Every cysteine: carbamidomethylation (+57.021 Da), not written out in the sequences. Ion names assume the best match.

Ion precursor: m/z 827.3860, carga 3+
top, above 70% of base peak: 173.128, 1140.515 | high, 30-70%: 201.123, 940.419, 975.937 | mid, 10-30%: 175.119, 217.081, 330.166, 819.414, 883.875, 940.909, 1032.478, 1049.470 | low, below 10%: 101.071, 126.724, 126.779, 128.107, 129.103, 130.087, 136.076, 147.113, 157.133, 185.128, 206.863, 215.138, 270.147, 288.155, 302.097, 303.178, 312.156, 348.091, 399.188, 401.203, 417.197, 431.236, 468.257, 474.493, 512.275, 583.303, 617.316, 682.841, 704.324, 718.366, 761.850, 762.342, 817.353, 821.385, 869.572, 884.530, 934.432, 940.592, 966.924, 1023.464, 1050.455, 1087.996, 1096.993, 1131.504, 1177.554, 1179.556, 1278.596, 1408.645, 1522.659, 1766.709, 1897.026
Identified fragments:
mz,ion
175.12,y1
303.18,y2
431.24,y3
617.32,y4
718.37,y5
819.41,y6
934.43,y7
1049.47,y8
1177.55,y9
1278.60,y10
704.32,y11²⁺
1522.66,y12
761.85,y12²⁺
883.88,y14²⁺
940.42,y15²⁺
975.94,y16²⁺
1032.48,y17²⁺
1096.99,y18²⁺
1140.52,y19²⁺
201.12,b2
288.16,b3
417.20,b4
401.20,y6-H2O²⁺
817.35,y13-H2O²⁺
966.92,y16-H2O²⁺
1023.46,y17-H2O²⁺
1088.00,y18-H2O²⁺
1131.50,y19-H2O²⁺
270.15,b3-H2O
399.19,b4-H2O
512.28,b5-H2O
583.30,b6-H2O
173.13,a2
821.39,prec-H2O³⁺
157.13,int LA-CO
185.13,int LA
217.08,int SE
312.16,int SEL-H2O
330.17,int SEL
101.07,imm. Q
Proposed peptides:
1. TVSELALDEDETKDDTTWQQR | secure
Modified residues: none | Calculated monoisotopic mass: 2479.1351 Da | Precursor error: +0.4 ppm | Explained intensity: 86% | Cleavages seen: 18 of 20 | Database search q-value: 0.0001 | Measured neutral mass: 2479.136 Da | Stretches of unproven order: T1-V2, D8-E9

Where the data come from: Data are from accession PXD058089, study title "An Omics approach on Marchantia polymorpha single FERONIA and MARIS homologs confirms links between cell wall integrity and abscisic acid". The biological source of the sample is Marchantia polymorpha. Sample conditions: run type: fraction series; material: thallus with rhizoids; pooled conditions: Tak-1, Tak-2, Mpfer-1, Mpmri-1; extract: strong cation exchange fractionation; fraction: SCX fraction 5. Digestion enzyme: trypsin. Acquired on Q Exactive Plus with HCD.